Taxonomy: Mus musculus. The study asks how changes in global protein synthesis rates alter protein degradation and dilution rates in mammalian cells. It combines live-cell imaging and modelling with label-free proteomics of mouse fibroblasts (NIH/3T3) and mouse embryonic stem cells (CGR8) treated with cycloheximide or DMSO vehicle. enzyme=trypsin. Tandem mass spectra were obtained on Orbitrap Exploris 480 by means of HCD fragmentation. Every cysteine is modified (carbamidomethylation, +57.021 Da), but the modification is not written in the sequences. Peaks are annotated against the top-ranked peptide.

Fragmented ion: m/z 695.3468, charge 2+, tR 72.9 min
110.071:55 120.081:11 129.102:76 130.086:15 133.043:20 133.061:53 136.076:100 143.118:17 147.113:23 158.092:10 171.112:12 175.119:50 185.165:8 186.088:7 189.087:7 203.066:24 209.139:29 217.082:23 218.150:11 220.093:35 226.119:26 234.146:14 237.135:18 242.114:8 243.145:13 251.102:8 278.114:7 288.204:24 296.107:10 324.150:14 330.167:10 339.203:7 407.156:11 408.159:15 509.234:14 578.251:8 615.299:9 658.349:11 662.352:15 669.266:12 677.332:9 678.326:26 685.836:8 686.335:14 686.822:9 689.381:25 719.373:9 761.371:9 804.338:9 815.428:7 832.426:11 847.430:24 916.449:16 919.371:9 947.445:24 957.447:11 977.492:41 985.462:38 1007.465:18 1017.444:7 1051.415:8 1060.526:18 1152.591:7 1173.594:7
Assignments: [(158.09, "y1-NH3"), (175.12, "y1"), (189.09, "a2"), (217.08, "b2"), (330.17, "b3"), (686.34, "precursor-H2O 2+"), (761.37, "y6"), (832.43, "y7"), (947.45, "y8"), (1060.53, "y9")]
Hits:
1) SEILDAQETEVR, firm, 99%
PTMs: none
Calculated monoisotopic mass: 1388.6783 Da
Precursor error: +0.5 ppm
Source protein: EH domain-binding protein 1-like protein 1 (Ehbp1l1, Q99MS7)
Neutral mass: 1388.679 Da
Likely co-fragmented peptide: LPQPPEGQCYSN, charge 2, m/z 695.31; its peaks: y1 133.06, y2 220.09, b3 339.20, b6 662.35, b7 719.37, b8 847.43, b9 1007.47, y9 1051.42